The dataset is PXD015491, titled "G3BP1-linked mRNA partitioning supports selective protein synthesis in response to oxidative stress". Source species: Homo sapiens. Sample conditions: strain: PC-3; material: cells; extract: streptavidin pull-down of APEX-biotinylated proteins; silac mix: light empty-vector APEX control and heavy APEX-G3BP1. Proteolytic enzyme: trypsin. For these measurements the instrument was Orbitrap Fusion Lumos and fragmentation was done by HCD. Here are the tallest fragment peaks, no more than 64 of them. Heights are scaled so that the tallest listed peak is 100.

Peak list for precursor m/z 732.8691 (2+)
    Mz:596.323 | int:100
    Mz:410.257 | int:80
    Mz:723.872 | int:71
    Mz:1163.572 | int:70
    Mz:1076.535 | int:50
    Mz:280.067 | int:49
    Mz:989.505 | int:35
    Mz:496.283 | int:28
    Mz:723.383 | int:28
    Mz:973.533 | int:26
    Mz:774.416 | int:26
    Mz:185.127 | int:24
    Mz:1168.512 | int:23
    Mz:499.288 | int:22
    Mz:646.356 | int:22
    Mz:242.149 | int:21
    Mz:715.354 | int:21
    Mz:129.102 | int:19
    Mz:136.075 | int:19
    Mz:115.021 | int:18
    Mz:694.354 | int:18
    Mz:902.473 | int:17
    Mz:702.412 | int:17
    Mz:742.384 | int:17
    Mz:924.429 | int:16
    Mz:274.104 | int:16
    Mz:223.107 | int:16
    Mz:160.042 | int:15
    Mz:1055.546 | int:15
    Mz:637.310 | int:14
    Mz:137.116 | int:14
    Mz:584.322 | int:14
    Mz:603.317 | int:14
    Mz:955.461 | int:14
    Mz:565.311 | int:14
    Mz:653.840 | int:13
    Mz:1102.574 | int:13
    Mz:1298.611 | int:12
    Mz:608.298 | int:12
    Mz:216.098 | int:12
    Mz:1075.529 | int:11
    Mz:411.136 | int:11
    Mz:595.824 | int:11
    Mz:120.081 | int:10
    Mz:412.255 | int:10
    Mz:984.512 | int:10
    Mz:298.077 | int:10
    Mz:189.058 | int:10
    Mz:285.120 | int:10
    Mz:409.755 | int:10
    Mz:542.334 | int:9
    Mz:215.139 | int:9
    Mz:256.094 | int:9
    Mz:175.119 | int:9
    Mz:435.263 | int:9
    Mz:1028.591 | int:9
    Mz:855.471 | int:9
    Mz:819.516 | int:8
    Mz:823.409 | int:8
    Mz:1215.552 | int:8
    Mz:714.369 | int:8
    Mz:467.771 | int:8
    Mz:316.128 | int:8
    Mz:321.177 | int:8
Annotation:
mz,ion
185.127,y1 +R(+10)
819.516,y7
410.257,y7^2
467.771,y8^2 +D
496.283,y9^2 +G
596.323,y11^2 +AE
653.840,y12^2 +D
274.104,b3 +ASD
256.094,b3-H2O
723.872,prec-H2O^2
242.149,int VAA
Proposed peptide: ASDAEGDVAALNR(+10)R(+10) - medium, 70%